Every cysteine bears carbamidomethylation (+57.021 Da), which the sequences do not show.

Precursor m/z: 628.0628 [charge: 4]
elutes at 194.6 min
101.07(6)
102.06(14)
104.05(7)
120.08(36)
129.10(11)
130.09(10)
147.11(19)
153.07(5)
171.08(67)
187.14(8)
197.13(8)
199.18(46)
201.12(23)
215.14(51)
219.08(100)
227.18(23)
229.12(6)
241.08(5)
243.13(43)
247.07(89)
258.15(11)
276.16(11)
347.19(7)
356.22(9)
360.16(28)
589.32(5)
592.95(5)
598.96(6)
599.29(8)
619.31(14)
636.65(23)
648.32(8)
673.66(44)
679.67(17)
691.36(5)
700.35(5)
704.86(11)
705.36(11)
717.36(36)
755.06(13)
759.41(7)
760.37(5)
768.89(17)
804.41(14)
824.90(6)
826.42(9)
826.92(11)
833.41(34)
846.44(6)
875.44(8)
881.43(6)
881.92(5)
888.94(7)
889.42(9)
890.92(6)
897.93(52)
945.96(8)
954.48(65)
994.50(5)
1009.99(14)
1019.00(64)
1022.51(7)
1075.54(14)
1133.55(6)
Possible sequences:
1. DMLLELEEQLAESRRQYEEK [secure]
Modified residues: none; Elemental formula: C106H173N29O39S; Monoisotopic mass: 2508.2166 Da; Precursor error: +2.2 ppm; Taxon: Homo sapiens
Identified fragments: 147.11 y(1); 276.16 y(2); 648.32 y(10)^2; 704.86 y(11)^2; 768.89 y(12)^2; 833.41 y(13)^2; 897.93 y(14)^2; 598.96 y(14)^3; 954.48 y(15)^2; 636.65 y(15)^3; 1019.00 y(16)^2; 679.67 y(16)^3; 1075.54 y(17)^2; 717.36 y(17)^3; 755.06 y(18)^3; 247.07 b(2); 360.16 b(3); 129.10 y(1)-H2O; 130.09 y(1)-NH3; 258.15 y(2)-H2O; 824.90 y(13)-NH3^2; 889.42 y(14)-NH3^2; 945.96 y(15)-NH3^2; 1009.99 y(16)-H2O^2; 219.08 a(2); 199.18 LL-CO internal; 215.14 LE-CO internal; 227.18 LL internal; 243.13 LE internal; 356.22 LLE internal; 101.07 immonium Q; 102.06 immonium E; 104.05 immonium M; 599.29 y(14)^3 M+1; 705.36 y(11)^2 M+1

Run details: The sample was taken from Homo sapiens. Experimental condition: material: colorectal tissue, microdissected cells (FFPE); clinical group: adenoma. The protease here was trypsin. Fragmentation used: HCD.